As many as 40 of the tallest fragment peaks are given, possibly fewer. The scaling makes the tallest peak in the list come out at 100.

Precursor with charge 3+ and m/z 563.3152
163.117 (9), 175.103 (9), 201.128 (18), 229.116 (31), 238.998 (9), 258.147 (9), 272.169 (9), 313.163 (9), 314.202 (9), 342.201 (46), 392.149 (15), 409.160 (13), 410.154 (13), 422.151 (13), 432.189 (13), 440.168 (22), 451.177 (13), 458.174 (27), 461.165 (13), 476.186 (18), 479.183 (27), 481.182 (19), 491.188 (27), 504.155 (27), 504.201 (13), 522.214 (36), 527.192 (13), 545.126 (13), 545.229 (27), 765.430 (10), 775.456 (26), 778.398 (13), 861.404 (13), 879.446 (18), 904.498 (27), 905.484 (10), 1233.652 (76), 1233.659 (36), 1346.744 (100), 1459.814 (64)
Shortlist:
  DLIISEIEVMKELR (0.90)
Mods: none; Chemical formula: C74H130N18O24S; Calculated monoisotopic mass: 1686.9226 Da; Error: +0.7 ppm; Intensity explained: 42%; Cleavages seen: 5 of 13; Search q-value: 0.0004; Organism: Fasciola hepatica; Measured neutral mass: 1686.924 Da
Marked peaks: {"y6": 775.456, "y7": 904.498, "y10": 1233.652, "y11": 1346.744, "y12": 1459.814, "b2": 229.116, "b3": 342.201, "a3": 314.202, "internal-KE": 258.147}

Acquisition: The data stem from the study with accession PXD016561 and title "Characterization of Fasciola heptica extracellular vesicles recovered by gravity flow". Species: Fasciola hepatica. Extracellular vesicles from 5 h adult worm excretory-secretory culture, concentrated by gravity flow dialysis (1000 kDa) and 0.2 µm filtered; in-solution trypsin digestion, C18 stage tip, nanoLC-ESI-MS/MS on Orbitrap Fusion, Mascot/Scaffold search. The enzyme used for digestion was trypsin.